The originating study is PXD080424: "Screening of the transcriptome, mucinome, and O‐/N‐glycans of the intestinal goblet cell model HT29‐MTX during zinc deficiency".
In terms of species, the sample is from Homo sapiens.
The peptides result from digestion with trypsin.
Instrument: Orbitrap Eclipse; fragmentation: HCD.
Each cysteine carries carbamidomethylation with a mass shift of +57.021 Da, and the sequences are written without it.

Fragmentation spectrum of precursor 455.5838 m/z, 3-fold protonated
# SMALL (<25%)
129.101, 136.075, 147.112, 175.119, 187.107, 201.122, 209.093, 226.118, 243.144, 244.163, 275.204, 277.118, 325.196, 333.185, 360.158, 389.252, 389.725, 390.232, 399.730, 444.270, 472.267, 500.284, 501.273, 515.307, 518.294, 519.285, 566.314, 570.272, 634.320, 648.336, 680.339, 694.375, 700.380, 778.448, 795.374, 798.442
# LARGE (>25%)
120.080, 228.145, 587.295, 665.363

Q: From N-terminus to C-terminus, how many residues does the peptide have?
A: Number of residues: 11.

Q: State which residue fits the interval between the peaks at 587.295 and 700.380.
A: With a residue mass of 113.084, leucine or isoleucine (L/I) matches the gap of 113.085.

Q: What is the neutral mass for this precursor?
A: That works out to 1363.730 Da: (m/z − 1.00728) × 3.

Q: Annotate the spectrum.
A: b5+ (587.295), immonium F (120.080), y5+ (665.363), b2+ (228.145), y1-H2O+ (129.101), b6+ (700.380), y4+ (518.294), b4+ (472.267), y5++ (333.185), y3+ (389.252), y4-H2O+ (500.284), a4+ (444.270), b3+ (325.196), y1+ (147.112), y6++ (389.725), internal NK (243.144), y6+ (778.448), internal PFD (360.158), y2+ (275.204), internal FE (277.118), y5-NH3+ (648.336), b5-NH3+ (570.272)

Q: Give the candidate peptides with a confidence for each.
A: RAPFDLFENKK
Match confidence: firm

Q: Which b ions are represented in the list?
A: b2, b3, b4, b5 and b6.